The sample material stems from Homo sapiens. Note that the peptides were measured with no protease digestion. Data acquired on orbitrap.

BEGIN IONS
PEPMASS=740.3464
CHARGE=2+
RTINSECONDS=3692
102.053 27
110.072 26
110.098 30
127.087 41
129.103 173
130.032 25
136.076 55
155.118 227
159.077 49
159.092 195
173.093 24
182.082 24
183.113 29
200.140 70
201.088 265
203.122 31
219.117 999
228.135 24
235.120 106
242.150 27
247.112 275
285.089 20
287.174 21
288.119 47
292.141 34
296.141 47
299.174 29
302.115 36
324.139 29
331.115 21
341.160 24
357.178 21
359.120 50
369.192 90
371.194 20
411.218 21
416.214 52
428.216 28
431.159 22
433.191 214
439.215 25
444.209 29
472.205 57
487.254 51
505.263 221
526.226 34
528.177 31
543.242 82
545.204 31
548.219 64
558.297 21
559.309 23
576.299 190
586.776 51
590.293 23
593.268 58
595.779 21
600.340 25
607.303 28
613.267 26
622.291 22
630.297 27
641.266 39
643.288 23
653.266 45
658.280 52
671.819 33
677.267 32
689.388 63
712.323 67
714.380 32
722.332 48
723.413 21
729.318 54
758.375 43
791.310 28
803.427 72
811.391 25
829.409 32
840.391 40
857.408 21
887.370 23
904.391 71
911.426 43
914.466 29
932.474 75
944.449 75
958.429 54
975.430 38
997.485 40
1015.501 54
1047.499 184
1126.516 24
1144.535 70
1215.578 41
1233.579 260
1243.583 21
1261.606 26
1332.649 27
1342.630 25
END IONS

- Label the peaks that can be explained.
  505.263,y5
576.299,y6 +A
689.388,y7 +L
803.427,y8 +N
932.474,y9 +E
1047.499,y10 +D
1233.579,y11 +W
1332.649,y12 +V
247.112,b2 +M[+15.9949]V
433.191,b3 +W
548.219,b4 +D
677.267,b5 +E
791.310,b6 +N
904.391,b7 +L
975.430,b8 +A
595.779,b10++ +KS
1261.606,b11 +A
201.088,y2-H2O
487.254,y5-H2O
558.297,y6-H2O
914.466,y9-H2O
1215.578,y11-H2O
183.113,b2-CH4SO
369.192,b3-CH4SO
613.267,b5-CH4SO
840.391,b7-CH4SO
887.370,b7-NH3
911.426,b8-CH4SO
586.776,b10-H2O++
1243.583,b11-H2O
622.291,b11-H2O++
219.117,a2
159.077,int SA
200.140,int AK
228.135,int NL
287.174,int AKS
288.119,int SAE
299.174,int NLA
302.115,int WD
357.178,int ENL
359.120,int DEN
416.214,int KSAE
428.216,int ENLA
431.159,int WDE
472.205,int DENL
545.204,int WDEN
159.092,W immonium

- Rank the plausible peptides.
  M[+15.9949]VWDENLAKSAEA
Conf.: 99%